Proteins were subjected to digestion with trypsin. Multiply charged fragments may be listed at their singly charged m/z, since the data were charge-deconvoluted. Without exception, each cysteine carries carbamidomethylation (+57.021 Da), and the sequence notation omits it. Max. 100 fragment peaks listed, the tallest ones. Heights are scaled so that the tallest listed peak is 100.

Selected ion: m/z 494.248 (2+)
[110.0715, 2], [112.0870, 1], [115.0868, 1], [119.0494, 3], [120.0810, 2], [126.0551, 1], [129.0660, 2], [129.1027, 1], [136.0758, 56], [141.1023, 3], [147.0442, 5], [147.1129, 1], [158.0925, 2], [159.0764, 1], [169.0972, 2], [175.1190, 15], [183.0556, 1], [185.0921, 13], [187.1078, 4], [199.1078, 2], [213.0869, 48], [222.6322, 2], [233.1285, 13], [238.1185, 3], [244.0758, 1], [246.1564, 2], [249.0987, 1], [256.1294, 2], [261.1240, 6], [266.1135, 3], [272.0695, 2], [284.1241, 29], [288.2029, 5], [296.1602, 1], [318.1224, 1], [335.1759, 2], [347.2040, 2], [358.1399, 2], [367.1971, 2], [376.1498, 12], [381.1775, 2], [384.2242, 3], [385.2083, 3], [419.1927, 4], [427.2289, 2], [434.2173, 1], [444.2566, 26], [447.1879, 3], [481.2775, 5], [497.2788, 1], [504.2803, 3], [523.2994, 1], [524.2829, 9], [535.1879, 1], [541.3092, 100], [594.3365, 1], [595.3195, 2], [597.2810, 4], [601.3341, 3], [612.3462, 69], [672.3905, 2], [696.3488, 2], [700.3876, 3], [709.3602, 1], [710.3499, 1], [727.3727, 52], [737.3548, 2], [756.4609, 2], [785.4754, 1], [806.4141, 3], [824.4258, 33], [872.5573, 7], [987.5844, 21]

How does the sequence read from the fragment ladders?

The precursor appears at m/z 494.248 with charge 2+; its neutral mass is 986.481 Da.

Reading the y ions from the C-terminus, with water plus a proton (19.018) as the start:
y1 175.1190: +156.1012 = R
y2 246.1564: +71.0374 = A
y3 347.2040: +101.0476 = T
y4 444.2566: +97.0526 = P
y5 541.3092: +97.0526 = P
y6 612.3462: +71.0370 = A
y7 727.3727: +115.0265 = D
y8 824.4258: +97.0531 = P
Subtracting the last y ion from MH+: 163.06 = Y

b series from the N-terminal end, starting value H+ (1.007):
b2 261.1240: +260.1167 = a mass that would fit L/I + M(+15.99), or P + Y
b3 376.1498: +115.0258 = D
b4 447.1879: +71.0381 = A

Sequence matched: YPDAPPTAR (theoretical mass 986.482 Da).

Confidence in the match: very high
Fragment annotation:
imm R-NH3: 112.0870
imm Y: 136.0758
int AP-CO: 141.1023
y1-NH3: 158.0925
int AP: 169.0972
y1: 175.1190
int PD-CO: 185.0921
int PT: 199.1078
int PD: 213.0869
y4++: 222.6322
a2: 233.1285
y2: 246.1564
b2: 261.1240
int PDA: 284.1241
int PPT: 296.1602
y3: 347.2040
b3-H2O: 358.1399
int APPT: 367.1971
b3: 376.1498
int PDAP: 381.1775
a4: 419.1927
y4-NH3: 427.2289
y4: 444.2566
b4: 447.1879
y5-H2O: 523.2994
y5-NH3: 524.2829
y5: 541.3092
y6-H2O: 594.3365
y6-NH3: 595.3195
y6: 612.3462
y7-H2O: 709.3602
y7-NH3: 710.3499
y7: 727.3727
y8-H2O: 806.4141
y8: 824.4258